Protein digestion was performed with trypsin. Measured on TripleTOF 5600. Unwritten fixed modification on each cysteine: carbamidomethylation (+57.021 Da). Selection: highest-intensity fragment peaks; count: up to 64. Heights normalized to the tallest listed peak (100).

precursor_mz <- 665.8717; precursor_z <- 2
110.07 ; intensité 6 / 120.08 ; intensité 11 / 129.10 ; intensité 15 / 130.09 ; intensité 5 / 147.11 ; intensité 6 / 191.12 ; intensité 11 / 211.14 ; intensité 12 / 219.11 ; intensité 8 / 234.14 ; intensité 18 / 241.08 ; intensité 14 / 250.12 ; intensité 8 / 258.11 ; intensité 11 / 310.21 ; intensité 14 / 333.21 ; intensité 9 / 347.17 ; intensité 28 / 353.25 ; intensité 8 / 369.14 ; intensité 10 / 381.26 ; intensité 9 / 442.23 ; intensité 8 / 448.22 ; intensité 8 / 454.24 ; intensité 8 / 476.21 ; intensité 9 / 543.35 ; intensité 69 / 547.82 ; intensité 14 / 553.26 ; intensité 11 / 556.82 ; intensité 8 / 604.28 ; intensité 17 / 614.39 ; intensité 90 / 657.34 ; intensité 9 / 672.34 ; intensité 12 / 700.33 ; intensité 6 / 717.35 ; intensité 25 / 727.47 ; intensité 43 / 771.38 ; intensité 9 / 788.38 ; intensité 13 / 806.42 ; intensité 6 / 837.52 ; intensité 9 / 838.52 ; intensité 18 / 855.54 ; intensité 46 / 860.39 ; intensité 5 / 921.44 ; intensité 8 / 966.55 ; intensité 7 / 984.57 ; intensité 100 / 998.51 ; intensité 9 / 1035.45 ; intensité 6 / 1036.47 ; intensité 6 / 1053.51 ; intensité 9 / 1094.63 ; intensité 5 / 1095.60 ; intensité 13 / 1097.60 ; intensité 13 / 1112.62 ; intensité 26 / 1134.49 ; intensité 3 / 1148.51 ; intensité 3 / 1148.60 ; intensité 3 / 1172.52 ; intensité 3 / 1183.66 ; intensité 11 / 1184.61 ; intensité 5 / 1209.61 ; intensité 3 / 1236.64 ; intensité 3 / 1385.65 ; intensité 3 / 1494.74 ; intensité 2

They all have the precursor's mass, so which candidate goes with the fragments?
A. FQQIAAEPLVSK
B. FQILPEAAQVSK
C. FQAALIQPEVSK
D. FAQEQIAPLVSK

D, which is FAQEQIAPLVSK.

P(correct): 99%
Fragment annotation: 120.08 imm(F); 129.10 y1-18; 130.09 y1-17; 147.11 y1; 191.12 a2; 211.14 internal PL; 219.11 b2; 234.14 y2; 258.11 internal QE; 310.21 internal PLV; 333.21 y3; 347.17 b3; 476.21 b4; 543.35 y5; 547.82 y10-18^2+; 556.82 y10^2+; 604.28 b5; 614.39 y6; 700.33 b6-17; 717.35 b6; 727.47 y7; 788.38 b7; 837.52 y8-18; 838.52 y8-17; 855.54 y8; 966.55 y9-18; 984.57 y9; 1094.63 y10-18; 1095.60 y10-17; 1097.60 b10; 1112.62 y10; 1183.66 y11; 1184.61 b11